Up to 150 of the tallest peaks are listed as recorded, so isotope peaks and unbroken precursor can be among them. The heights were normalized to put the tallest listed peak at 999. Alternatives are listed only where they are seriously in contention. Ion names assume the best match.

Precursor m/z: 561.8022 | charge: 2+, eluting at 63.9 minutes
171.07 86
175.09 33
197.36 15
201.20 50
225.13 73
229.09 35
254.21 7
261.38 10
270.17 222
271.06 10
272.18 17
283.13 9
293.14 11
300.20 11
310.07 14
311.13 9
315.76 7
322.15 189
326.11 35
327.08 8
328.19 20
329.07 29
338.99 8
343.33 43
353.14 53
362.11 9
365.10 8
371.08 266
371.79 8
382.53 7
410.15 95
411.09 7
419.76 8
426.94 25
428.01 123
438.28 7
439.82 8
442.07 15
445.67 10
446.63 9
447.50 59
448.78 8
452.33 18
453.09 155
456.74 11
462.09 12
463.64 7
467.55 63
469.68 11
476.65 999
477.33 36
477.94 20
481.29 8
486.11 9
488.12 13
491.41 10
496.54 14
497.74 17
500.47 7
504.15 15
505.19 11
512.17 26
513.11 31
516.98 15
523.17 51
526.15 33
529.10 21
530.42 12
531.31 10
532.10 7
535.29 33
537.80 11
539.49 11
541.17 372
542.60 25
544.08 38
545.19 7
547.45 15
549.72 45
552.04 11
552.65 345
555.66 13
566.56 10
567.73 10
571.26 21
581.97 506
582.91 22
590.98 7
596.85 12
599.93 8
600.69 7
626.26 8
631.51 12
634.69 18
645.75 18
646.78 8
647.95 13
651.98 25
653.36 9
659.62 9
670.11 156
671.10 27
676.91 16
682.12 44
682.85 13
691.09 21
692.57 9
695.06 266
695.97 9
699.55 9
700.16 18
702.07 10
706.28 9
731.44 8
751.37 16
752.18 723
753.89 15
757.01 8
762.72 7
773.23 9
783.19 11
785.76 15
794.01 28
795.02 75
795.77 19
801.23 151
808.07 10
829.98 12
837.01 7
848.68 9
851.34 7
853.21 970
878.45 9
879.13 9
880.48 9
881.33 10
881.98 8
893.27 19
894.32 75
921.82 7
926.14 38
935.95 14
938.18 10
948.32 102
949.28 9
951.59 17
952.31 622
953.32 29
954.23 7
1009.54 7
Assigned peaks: 175.09 (y1 +R), 322.15 (y2 +F), 453.09 (y3 +M), 581.97 (y4 +E), 695.06 (y5 +I), 752.18 (y6 +G), 853.21 (y7 +T), 952.31 (y8 +V), 476.65 (y8²⁺), 526.15 (y9²⁺ +V), 171.07 (b2 +AV), 270.17 (b3 +V), 371.08 (b4 +T), 428.01 (b5 +G), 541.17 (b6 +I), 670.11 (b7 +E), 801.23 (b8 +M), 948.32 (b9 +F), 353.14 (b4-H2O), 410.15 (b5-H2O), 523.17 (b6-H2O), 552.65 (prec-H2O²⁺), 411.09 (b5-H2O iso1), 582.91 (y4 iso1), 671.10 (b7 iso1), 695.97 (y5 iso1), 949.28 (b9 iso1), 953.32 (y8 iso1)
Suggested sequence: AVVTGIEMFR
Estimated probability: 99%
Chemical formula: C50H83N13O14S; Theoretical neutral mass: 1121.5903 Da; Precursor mass error: -0.4 ppm; Explained intensity: 76%; Backbone bonds with an ion: 9 of 9; Measured neutral mass: 1121.590 Da; Order not fixed by the main ion series: none

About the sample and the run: Enzyme used for proteolysis: trypsin. Instrument and fragmentation method: Orbitrap Fusion Lumos, CID. Fragment tolerance: 0.5 m/z.